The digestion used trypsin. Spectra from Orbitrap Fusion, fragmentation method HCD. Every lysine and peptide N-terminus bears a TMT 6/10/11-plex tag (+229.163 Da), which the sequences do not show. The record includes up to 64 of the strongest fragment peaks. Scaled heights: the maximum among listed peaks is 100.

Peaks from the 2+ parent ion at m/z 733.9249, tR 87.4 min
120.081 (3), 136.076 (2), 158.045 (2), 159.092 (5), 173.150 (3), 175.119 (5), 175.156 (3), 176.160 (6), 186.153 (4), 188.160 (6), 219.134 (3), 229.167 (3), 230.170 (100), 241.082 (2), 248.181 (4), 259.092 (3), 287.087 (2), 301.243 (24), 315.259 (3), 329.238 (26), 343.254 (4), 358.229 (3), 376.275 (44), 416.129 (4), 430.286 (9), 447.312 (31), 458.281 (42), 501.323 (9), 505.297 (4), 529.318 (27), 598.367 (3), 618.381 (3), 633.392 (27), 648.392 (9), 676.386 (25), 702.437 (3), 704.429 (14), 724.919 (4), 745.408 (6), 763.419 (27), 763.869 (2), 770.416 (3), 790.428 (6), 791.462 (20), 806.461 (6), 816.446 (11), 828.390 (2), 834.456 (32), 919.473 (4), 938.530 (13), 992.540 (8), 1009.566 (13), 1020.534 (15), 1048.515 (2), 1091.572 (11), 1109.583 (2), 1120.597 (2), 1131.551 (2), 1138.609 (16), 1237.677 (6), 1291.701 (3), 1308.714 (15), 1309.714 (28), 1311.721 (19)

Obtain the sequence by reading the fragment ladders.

The 2+ precursor ion, m/z 733.9249, has neutral mass 1465.835 Da.

The y ions, taken from the C-terminus, build up from water plus a proton (19.018):
y1 376.275: +357.257 = K(+229.16)
y2 447.312: +71.037 = A
y3 633.392: +186.080 = W
y4 704.429: +71.037 = A
y5 791.462: +87.033 = S
y6 938.530: +147.068 = F
y7 1009.566: +71.036 = A
y8 1138.609: +129.043 = E
MH+ minus the last y ion: 328.23 = V with the terminal +229.16

With a proton (1.007) as the starting point, the b ladder from the N-terminus reads:
b1 329.238: +328.231 = V with the terminal +229.16
b2 458.281: +129.043 = E
b3 529.318: +71.037 = A
b4 676.386: +147.068 = F
b5 763.419: +87.033 = S
b6 834.456: +71.037 = A
b7 1020.534: +186.078 = W
b8 1091.572: +71.038 = A
From the end of the b ladder to the whole peptide (MH+, less water): 357.26 = K(+229.16)

Match = VEAFSAWAK, mass (calc.) = 1465.833 Da.

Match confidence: firm, 99%
Peak annotations: {"120.081": "imm F", "159.092": "imm W", "230.170": "whole tag", "301.243": "a1", "329.238": "b1", "376.275": "y1", "430.286": "a2", "447.312": "y2", "458.281": "b2", "501.323": "a3", "529.318": "b3", "633.392": "y3", "648.392": "a4", "676.386": "b4", "704.429": "y4", "724.919": "precursor-H2O^2", "745.408": "b5-H2O", "763.419": "b5", "791.462": "y5", "806.461": "a6", "816.446": "b6-H2O", "834.456": "b6", "938.530": "y6", "992.540": "y7-NH3", "1009.566": "y7", "1020.534": "b7", "1091.572": "b8", "1120.597": "y8-H2O", "1138.609": "y8"}